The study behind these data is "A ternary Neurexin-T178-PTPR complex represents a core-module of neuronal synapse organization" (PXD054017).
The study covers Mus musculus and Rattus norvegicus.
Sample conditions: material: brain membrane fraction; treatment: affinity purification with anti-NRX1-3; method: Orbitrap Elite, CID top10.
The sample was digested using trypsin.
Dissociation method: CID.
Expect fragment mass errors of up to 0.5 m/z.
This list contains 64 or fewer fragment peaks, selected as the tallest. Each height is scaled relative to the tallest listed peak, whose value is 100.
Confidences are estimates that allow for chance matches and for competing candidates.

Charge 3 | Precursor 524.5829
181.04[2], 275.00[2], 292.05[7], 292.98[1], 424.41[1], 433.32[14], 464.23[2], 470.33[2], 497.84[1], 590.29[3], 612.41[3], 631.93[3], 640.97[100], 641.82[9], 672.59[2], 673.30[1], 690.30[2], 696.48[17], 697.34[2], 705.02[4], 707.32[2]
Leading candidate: YQGGEGDFKTTGPSK - high
Modified residues: none | Calculated monoisotopic mass: 1570.7264 Da | Error: +0.3 ppm | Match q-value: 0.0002 | Order taken from the database: Y1-Q2, G3-D7, F8-K9, T10-K15
Ions assigned: [(590.29, "y6"), (433.32, "y8(2+) +FK"), (640.97, "y13(2+)"), (292.05, "b2 +YQ"), (707.32, "b7"), (631.93, "y13-H2O(2+)"), (275.00, "b2-NH3")]